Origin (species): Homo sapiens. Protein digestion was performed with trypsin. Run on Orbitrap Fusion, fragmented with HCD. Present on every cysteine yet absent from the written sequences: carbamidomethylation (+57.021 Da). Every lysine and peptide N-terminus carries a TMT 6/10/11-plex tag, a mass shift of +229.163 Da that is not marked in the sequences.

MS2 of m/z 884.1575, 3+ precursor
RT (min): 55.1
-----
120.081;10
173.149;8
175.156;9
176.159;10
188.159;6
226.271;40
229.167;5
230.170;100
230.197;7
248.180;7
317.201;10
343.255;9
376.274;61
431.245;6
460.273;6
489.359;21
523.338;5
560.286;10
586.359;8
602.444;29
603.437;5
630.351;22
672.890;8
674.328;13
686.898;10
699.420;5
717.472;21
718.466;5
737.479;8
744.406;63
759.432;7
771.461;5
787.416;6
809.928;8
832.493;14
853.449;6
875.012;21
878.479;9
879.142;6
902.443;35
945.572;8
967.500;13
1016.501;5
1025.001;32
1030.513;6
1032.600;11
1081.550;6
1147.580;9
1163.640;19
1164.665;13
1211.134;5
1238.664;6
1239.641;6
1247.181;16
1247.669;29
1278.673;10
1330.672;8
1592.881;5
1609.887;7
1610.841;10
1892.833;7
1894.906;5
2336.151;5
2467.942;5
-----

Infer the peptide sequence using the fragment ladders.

Converting the precursor at m/z 884.1575 (3+) to neutral mass gives 2649.451 Da.

y ions read from the C-terminal end; the starting point is water plus a proton (19.018):
y1 376.274: +357.256 = K(+229.16)
y2 489.359: +113.085 = L/I
y3 602.444: +113.085 = L/I
y4 717.472: +115.028 = D
y5 832.493: +115.021 = D
y6 945.572: +113.079 = L/I
y7 1032.600: +87.028 = S
y8 1163.640: +131.040 = M
y9 1278.673: +115.033 = D
MH+ minus the last y ion: 1371.78 = a gap, not read here

Here is the b series, read from the N-terminus and starting from a proton (1.007):
b1 317.201: +316.194 = S with the terminal +229.16
b2 431.245: +114.044 = N
b3 560.286: +129.041 = E
b4 674.328: +114.042 = N
b5 787.416: +113.088 = L/I
b6 902.443: +115.027 = D

The complement of y 1278.673 lies 470.35 from b 902.443: possibly K(+229.16) + L/I (order not shown)

That gives SNENLD{470.35}DMSLDDLLK; these steps do not settle the rest. Any L could be I.

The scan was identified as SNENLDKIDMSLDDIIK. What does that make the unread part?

Gap 470.35 -> K(tmt)I (470.342)
Peptide mass: 2649.450 Da (calculated).

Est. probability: 99%
Fragment matches:
y1	376.274
y2	489.359
y3	602.444
y4	717.472
y5	832.493
y6	945.572
y7	1032.600
y8	1163.640
y9	1278.673
y11++	875.012
b1	317.201
b2	431.245
b3	560.286
b4	674.328
b5	787.416
b6	902.443
b7++	630.351
b8++	686.898
b9++	744.406
b10++	809.928
b11++	853.449
b13++	967.500
b14++	1025.001
b15++	1081.550
b14-NH3++	1016.501
p-NH3+++	878.479
whole tag	230.170